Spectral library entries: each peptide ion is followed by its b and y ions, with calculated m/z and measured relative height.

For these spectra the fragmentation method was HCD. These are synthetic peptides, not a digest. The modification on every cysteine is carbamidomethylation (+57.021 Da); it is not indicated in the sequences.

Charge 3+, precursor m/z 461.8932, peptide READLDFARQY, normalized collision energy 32
182.081 20 y1
286.151 5 b2
310.140 2 y2
342.677 2 y5++
357.188 8 b3
466.241 18 y3
472.215 100 b4
537.278 50 y4
537.770 6 b9++
585.299 26 b5
601.799 3 b10++
684.346 36 y5
700.326 54 b6
799.373 14 y6
847.394 2 b7

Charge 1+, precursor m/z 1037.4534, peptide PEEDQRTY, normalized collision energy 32
227.103 5 b2
356.145 6 b3
439.230 4 y3
471.172 8 b4
567.289 100 y4
682.315 9 y5
755.332 10 b6
811.358 14 y6
856.380 6 b7

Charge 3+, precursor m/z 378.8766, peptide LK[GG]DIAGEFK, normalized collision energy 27
147.113 20 y1
178.618 1 b2++
236.132 6 b3++
276.145 3 y5++
294.181 64 y2
356.229 8 b2
423.224 6 y3
471.256 49 b3
480.245 100 y4
511.269 2 y8++
551.282 96 y5
584.340 27 b4
655.377 1 b5
664.366 6 y6
779.393 12 y7

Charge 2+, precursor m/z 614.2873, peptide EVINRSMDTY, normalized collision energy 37
182.081 100 y1
229.118 32 b2
283.129 24 y2
612.346 10 b5
699.378 11 b6
772.329 13 y6
830.419 10 b7
886.372 45 y7
945.446 72 b8
999.456 78 y8
1046.494 8 b9
1098.525 3 y9

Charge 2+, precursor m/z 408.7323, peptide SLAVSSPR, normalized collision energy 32
175.119 3 y1
201.123 37 b2
272.160 15 b3
273.156 2 y5++
359.204 5 y3
446.236 48 y4
545.293 35 b6
616.341 100 y6

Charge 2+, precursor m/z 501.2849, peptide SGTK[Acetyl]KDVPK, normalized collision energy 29
145.061 5 b2
147.113 21 y1
244.166 100 y2
246.108 3 b3
343.234 30 y3
378.734 6 y6++
416.214 7 b4
428.232 3 b8++
429.258 27 y7++
457.769 22 y8++
458.261 13 y4
544.309 5 b5
586.356 17 y5
659.336 41 b6
756.461 13 y6
758.404 85 b7
855.457 4 b8
857.509 6 y7

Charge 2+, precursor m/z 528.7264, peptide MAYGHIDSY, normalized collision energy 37
182.081 100 y1
203.085 62 b2
269.113 41 y2
560.229 32 b5
634.283 33 y5
691.305 30 y6
788.340 13 b7
854.368 22 y7
875.372 4 b8
925.405 20 y8

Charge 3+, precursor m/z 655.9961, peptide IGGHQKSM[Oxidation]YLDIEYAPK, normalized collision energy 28
147.113 9 y1
171.113 6 b2
228.134 3 b3
244.166 100 y2
315.203 17 y3
354.693 2 b7++
365.193 12 b4
428.211 11 b8++
478.266 23 y4
493.252 13 b5
509.742 29 b9++
566.284 28 b10++
607.309 23 y5
621.347 7 b6
623.798 37 b11++
629.805 2 y10++
680.340 15 b12++
708.379 3 b7
720.393 25 y6
737.368 6 y12++
744.861 26 b13++
801.398 11 y13++
826.393 9 b14++
835.420 63 y7
855.414 3 b8
861.911 10 b15++
869.927 3 y14++
898.438 8 y15++
926.949 19 y16++
948.504 21 y8
1018.477 6 b9
1111.567 11 y9
1246.589 1 b11

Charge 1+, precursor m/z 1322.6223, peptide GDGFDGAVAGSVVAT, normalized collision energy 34
173.056 16 b2
230.077 21 b3
377.146 53 b4
492.173 74 b5
549.194 16 b6
620.231 100 b7
719.299 70 b8
790.337 44 b9
847.358 21 b10
934.390 19 b11

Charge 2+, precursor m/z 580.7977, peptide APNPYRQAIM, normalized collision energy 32
150.058 16 y1
169.097 13 b2
263.142 6 y2
283.140 5 b3
414.212 18 b7++
439.731 10 y7++
449.730 18 b8++
506.272 4 b9++
545.279 10 y9++
618.339 4 y5
699.357 3 b6
781.403 6 y6
827.416 10 b7
878.455 100 y7
898.453 26 b8
992.498 33 y8
1011.537 6 b9